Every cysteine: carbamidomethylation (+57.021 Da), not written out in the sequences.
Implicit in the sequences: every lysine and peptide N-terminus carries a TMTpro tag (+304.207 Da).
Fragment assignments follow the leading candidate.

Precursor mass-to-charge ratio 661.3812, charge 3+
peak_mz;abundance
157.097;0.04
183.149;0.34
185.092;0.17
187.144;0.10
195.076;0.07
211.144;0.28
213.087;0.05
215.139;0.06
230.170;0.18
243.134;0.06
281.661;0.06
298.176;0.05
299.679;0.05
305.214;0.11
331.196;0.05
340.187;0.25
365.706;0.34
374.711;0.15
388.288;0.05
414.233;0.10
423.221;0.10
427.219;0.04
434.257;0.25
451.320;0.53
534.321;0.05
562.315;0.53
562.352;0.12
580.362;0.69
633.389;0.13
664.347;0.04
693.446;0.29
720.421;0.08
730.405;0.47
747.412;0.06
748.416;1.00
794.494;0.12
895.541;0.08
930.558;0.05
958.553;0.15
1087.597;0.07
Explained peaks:
451.320	y1 +K
580.362	y2 +E
693.446	y3 +L
794.494	y4 +T
895.541	y5 +T
434.257	b1 +E
562.315	b2 +Q
748.416	b4 +VS
958.553	b6 +PL
1087.597	b7 +E
562.352	y2-H2O
730.405	b4-H2O
534.321	a2
633.389	a3
720.421	a4
930.558	a6
157.097	internal SP-CO
183.149	internal PL-CO
185.092	internal SP
187.144	internal TL-CO
211.144	internal PL
215.139	internal TL
243.134	internal LE
298.176	internal SPL
340.187	internal PLE
427.219	internal SPLE
305.214	tag ion
Match: EQVSPLETTLEK
Probability correct: 99%
Modifications: only the fixed ones
Calculated mass: 1981.1229 Da
Precursor mass error: -0.6 ppm
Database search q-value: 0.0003
Source protein: DNA repair protein RAD50 (RAD50, Q92878)
Taxon: Homo sapiens
Precursor neutral mass: 1981.122 Da
Order not fixed by the main ion series: V3-S4, P5-L6

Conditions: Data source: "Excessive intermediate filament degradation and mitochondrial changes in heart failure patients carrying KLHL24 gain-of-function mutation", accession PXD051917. The biological source of the sample is Homo sapiens. Cardiomyocytes were lysed in SDS, reduced, alkylated, digested with trypsin, labelled with TMTpro, pooled and split into 20 high-pH fractions. FFPE heart tissue was digested label-free. Both were run on nanoLC C18 with Orbitrap Exploris 480 DDA. Proteolysis: trypsin. Acquired on Orbitrap Exploris 480 with HCD.